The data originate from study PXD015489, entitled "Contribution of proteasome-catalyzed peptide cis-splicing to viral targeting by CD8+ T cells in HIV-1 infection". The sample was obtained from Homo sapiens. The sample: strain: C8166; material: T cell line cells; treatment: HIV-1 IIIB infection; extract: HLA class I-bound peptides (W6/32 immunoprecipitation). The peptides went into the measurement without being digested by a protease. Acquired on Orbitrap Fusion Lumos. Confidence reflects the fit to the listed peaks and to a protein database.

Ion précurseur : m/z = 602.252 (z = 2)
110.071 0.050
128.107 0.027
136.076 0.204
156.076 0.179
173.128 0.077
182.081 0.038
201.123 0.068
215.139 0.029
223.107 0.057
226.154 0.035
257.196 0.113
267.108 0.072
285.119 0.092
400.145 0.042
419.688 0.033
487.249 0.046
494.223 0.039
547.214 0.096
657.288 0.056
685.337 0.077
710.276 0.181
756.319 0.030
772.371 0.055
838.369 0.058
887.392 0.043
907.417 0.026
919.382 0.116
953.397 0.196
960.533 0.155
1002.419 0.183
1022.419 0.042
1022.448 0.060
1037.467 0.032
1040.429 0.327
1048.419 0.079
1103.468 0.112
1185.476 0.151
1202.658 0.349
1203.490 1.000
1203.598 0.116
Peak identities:
y1+ +H 156.08
y2+ +E 285.12
y3+ +D 400.15
y4+ +F 547.21
y5+ +Y 710.28
y6+ +K 838.37
y6++ 419.69
y7+ +D 953.40
y8+ +S 1040.43
b4+ 494.22
b5+ +Y 657.29
b7+ +FD 919.38
b8+ +E 1048.42
y2-H2O+ 267.11
y8-H2O+ 1022.42
a2+ 223.11
prec+ 1203.49
Imm-H 110.07
Imm-Y 136.08
Top candidate: YSDKYFDEH
Conf.: very strong, 99%
Molecular formula: C55H70N12O19; Calculated mass: 1202.4880 Da; Matched intensity: 62%; Bonds covered: 8 of 8; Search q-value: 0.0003; Measured neutral mass: 1202.489 Da